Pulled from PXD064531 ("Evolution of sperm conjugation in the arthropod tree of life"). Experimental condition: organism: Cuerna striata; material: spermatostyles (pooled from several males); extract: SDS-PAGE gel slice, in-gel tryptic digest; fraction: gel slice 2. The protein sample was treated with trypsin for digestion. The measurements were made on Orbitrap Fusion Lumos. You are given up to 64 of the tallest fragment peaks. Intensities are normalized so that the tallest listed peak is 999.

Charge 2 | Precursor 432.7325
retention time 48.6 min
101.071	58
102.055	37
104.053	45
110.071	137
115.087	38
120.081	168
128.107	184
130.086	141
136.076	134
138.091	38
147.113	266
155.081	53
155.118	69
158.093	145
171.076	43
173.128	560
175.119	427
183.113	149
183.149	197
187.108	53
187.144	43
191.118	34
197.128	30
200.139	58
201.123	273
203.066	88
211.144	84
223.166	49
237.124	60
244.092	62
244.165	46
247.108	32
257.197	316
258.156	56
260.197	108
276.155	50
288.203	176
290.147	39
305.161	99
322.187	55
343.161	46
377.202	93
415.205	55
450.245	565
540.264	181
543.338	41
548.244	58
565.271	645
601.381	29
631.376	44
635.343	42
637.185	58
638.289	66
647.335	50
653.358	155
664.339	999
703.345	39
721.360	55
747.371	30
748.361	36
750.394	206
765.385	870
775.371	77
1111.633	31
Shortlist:
* VTVDQFR - secure, 99%
Mods: none | Explained intensity: 57% | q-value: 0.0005 | Protein: Uncharacterized protein (g.5845, A0A1B6GBB4) | Order taken from the database: none
Annotated peaks:
  101.071 immonium Q
  120.081 immonium F
  158.093 y1-NH3
  173.128 a2
  175.119 y1
  183.113 b2-H2O
  201.123 b2
  244.092 internal-DQ
  305.161 y2-NH3
  322.187 y2
  343.161 internal-VDQ
  450.245 y3
  548.244 y4-NH3
  565.271 y4
  664.339 y5
  747.371 y6-H2O
  748.361 y6-NH3
  765.385 y6